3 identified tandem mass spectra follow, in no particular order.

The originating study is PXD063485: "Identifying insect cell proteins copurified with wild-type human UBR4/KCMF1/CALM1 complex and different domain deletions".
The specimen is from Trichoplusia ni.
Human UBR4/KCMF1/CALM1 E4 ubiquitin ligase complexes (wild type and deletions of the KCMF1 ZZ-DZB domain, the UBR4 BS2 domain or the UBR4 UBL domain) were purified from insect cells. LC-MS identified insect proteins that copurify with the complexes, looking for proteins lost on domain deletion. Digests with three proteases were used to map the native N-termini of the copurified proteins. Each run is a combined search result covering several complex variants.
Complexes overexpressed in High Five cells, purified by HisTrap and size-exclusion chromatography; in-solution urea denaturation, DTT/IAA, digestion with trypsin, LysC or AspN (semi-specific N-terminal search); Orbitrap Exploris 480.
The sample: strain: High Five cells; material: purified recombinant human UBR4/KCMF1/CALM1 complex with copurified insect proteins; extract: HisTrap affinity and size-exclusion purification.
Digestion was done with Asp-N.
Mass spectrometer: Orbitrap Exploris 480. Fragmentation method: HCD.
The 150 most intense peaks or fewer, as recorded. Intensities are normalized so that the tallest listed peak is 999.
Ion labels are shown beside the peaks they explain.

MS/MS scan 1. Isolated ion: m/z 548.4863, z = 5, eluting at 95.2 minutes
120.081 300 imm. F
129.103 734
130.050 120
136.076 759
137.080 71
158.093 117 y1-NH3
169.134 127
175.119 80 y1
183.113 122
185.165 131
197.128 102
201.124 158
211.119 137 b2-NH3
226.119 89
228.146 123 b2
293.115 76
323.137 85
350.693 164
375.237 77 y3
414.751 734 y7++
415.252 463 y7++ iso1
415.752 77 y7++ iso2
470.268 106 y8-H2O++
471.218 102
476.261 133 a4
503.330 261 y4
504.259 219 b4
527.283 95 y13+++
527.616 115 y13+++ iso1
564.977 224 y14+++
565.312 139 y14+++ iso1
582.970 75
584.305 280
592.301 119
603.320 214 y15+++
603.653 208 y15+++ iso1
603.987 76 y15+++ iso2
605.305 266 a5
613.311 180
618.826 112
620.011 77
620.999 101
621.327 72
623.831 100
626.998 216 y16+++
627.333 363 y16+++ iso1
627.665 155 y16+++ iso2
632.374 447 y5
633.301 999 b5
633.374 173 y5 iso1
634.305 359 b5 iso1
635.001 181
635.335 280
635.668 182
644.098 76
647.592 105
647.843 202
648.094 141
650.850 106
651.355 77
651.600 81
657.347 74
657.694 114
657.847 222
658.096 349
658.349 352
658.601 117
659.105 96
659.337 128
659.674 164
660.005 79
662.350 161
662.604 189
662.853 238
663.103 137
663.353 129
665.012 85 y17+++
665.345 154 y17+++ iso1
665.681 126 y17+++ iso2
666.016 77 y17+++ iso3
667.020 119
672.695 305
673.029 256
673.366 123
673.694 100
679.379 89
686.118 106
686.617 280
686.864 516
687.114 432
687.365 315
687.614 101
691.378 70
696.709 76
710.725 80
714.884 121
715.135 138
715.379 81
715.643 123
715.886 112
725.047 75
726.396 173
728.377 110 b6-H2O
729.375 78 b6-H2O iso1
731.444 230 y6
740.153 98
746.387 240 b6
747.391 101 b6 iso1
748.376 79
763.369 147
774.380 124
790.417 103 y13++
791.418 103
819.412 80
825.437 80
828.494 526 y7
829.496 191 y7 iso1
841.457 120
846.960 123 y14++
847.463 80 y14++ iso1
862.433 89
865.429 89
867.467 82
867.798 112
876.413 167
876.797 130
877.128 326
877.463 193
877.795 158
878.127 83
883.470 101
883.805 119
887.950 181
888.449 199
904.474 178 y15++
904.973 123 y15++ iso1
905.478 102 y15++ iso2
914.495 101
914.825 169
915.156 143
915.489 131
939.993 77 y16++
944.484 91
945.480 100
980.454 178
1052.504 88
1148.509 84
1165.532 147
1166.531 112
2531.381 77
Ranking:
#1 ARFEELNADLFRSTMEPVEKSLR [near certain]
Matched intensity: 37%; Precursor neutral mass: 2737.395 Da

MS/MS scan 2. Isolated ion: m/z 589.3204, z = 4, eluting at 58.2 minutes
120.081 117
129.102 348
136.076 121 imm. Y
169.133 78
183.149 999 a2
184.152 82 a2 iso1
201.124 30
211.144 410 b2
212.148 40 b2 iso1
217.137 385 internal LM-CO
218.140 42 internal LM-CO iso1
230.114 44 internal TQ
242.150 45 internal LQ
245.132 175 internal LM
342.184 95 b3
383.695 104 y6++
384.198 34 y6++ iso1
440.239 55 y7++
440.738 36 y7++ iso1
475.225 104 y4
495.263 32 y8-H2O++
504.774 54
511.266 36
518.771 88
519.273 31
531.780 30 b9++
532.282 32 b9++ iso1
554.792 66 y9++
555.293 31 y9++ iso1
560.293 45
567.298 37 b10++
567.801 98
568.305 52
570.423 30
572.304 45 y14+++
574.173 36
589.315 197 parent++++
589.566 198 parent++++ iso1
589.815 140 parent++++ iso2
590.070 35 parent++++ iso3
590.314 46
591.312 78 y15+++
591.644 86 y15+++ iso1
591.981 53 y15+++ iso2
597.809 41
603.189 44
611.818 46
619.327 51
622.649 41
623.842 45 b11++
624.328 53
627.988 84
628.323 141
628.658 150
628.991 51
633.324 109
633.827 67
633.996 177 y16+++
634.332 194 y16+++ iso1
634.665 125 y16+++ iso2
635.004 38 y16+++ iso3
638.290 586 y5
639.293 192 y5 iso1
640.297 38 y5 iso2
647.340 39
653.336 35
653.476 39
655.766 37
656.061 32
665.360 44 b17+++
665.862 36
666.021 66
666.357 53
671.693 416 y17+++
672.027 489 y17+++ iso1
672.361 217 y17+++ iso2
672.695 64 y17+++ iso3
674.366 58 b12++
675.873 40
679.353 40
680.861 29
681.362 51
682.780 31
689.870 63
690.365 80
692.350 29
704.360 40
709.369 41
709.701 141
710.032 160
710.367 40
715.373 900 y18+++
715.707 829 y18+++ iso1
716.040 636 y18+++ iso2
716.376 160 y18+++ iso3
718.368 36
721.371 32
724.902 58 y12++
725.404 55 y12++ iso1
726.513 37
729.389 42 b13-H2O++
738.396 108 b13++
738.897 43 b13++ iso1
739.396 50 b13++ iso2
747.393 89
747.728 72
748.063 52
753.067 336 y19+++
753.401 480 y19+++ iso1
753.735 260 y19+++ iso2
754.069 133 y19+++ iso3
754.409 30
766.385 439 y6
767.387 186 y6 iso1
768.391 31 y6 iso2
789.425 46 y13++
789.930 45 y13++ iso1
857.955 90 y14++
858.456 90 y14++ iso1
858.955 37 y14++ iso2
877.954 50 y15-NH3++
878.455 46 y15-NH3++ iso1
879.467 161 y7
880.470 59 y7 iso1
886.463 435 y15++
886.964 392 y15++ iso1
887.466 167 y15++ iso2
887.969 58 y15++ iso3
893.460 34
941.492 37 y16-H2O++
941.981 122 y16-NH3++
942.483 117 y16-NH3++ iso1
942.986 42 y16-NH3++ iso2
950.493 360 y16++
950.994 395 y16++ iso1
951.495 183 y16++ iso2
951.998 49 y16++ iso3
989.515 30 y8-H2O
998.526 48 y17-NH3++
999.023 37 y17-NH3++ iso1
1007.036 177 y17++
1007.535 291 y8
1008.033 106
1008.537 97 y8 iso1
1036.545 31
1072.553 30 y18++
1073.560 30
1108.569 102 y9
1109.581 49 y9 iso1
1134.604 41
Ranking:
#1 PLMLQGHERAITQIKYNREG [very likely]
Matched intensity: 80%; Precursor neutral mass: 2353.252 Da

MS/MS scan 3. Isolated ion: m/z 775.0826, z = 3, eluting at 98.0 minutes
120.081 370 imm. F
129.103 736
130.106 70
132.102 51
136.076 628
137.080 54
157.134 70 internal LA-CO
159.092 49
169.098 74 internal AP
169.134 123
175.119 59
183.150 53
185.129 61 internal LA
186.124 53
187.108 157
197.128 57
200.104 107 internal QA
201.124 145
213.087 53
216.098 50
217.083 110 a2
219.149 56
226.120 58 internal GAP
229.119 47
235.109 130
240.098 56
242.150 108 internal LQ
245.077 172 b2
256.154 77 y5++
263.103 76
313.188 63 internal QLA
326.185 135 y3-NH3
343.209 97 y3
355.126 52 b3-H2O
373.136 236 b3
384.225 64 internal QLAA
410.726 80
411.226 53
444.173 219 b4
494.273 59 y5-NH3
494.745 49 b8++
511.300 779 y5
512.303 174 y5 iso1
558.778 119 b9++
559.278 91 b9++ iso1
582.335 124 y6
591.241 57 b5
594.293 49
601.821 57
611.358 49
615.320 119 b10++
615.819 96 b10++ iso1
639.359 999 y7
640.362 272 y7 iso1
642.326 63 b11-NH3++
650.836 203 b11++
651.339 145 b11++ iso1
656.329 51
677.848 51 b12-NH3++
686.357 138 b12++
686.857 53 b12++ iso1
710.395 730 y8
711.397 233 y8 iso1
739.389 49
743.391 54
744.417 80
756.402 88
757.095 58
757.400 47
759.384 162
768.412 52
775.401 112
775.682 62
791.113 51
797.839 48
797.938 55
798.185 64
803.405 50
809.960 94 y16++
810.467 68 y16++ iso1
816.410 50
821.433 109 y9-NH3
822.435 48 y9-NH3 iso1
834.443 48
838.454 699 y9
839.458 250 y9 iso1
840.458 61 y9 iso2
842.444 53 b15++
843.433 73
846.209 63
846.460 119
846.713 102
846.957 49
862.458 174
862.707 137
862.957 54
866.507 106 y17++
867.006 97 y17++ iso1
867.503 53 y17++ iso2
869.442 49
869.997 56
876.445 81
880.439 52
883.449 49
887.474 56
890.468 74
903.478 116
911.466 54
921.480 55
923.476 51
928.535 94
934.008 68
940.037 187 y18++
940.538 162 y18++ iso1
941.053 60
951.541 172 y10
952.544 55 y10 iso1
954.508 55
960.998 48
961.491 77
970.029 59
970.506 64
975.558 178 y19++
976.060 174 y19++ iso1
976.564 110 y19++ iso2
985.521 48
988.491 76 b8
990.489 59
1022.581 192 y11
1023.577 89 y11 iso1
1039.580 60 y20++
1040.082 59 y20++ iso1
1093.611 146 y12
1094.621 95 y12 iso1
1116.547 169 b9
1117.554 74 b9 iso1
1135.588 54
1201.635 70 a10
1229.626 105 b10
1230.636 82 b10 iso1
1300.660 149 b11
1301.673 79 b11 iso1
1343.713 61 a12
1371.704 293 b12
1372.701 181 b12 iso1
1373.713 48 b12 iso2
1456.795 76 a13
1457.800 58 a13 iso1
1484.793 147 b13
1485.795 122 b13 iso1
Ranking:
#1 DEQAFLQRQLAALQAGAPAPRA isolated at M+1 [near certain]
Matched intensity: 65%; Precursor neutral mass: 2322.226 Da (M+1 peak)